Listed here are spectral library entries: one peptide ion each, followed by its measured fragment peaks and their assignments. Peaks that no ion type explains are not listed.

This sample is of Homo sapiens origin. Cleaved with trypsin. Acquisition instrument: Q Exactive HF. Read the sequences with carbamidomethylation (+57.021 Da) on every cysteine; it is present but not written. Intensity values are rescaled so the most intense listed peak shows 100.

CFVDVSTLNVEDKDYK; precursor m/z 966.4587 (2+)
147.11 (I=9) y1
244.13 (I=5) int DK
280.11 (I=100) a2
308.10 (I=70) b2
310.17 (I=20) y2
379.18 (I=7) a3
407.17 (I=29) b3
425.20 (I=9) y3
504.19 (I=5) b4-H2O
522.19 (I=32) b4
553.30 (I=18) y4
668.33 (I=11) y5
797.36 (I=13) y6
896.43 (I=8) y7
1010.47 (I=14) y8
1123.55 (I=8) y9
1224.61 (I=12) y10
1311.64 (I=32) y11
1525.73 (I=11) y13
Reliability: 99%